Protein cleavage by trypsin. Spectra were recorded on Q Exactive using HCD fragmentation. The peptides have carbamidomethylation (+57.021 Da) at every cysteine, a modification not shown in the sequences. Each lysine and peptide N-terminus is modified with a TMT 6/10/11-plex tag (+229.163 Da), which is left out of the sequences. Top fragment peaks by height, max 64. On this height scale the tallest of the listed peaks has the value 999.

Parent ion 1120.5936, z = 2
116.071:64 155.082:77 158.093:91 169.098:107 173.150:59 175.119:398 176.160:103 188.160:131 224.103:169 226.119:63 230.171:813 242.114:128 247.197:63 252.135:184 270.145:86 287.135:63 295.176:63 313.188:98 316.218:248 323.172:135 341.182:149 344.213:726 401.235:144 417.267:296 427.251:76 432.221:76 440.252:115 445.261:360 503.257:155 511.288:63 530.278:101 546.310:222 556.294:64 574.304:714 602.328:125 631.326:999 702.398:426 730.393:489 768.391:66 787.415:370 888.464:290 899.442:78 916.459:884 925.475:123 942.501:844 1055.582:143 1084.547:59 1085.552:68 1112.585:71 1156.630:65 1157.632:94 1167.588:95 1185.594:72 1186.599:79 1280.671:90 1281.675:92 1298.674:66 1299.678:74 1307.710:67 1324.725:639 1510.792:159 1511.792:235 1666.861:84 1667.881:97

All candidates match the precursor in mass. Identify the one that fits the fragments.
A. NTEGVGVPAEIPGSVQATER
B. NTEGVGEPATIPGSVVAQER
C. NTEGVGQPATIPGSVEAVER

B.

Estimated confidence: 0.99
Assignments:
int(PG) 155.082
y1-NH3 158.093
int(PA) 169.098
y1 175.119
int(PGS-H2O) 224.103
whole tag 230.171
int(PGS) 242.114
int(PAT-H2O) 252.135
int(PAT) 270.145
y2-NH3 287.135
a1 316.218
int(PGSV) 341.182
b1 344.213
a2 417.267
b2-H2O 427.251
y3 432.221
int(PGSVV) 440.252
b2 445.261
y4 503.257
int(PGSVVA) 511.288
a3 546.310
b3-H2O 556.294
b3 574.304
y5 602.328
b4 631.326
a5 702.398
b5 730.393
b6 787.415
a7 888.464
b7 916.459
y9-NH3 925.475
y9 942.501
y10 1055.582
b9 1084.547
b9 isotope 1085.552
y11 1156.630
b10-H2O 1167.588
b10 1185.594
b10 isotope 1186.599
b11-H2O 1280.671
b11-H2O isotope 1281.675
b11 1298.674
b11 isotope 1299.678
y13 1324.725
y15 1510.792
y15 isotope 1511.792